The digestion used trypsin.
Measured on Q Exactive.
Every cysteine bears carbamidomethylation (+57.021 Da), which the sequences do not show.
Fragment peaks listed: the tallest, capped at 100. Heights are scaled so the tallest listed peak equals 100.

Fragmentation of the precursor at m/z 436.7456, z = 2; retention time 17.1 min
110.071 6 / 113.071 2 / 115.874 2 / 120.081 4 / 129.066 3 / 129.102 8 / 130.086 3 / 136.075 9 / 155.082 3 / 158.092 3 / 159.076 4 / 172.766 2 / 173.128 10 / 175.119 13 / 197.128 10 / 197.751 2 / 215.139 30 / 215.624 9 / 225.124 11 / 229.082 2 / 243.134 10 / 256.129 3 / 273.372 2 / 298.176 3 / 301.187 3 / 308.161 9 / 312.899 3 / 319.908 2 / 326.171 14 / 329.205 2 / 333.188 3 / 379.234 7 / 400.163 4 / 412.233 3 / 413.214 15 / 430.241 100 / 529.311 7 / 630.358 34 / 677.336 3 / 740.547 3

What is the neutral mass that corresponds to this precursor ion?
Taking the proton mass 1.00728 off the m/z and then multiplying by 2 gives 871.477 Da.

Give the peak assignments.
ion	m/z
int. PG	155.082
y1-17	158.092
int. GT	159.076
y1	175.119
int. VP	197.128
a2	215.139
y4^2	215.624
b2-18	225.124
b2	243.134
int. PGT	256.129
int. TVP	298.176
b3-18	326.171
y3	333.188
y4-18	412.233
y4-17	413.214
y4	430.241
y5	529.311
y6	630.358

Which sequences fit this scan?
1. ELTVPGTR - confident, 99%

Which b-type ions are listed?
b2.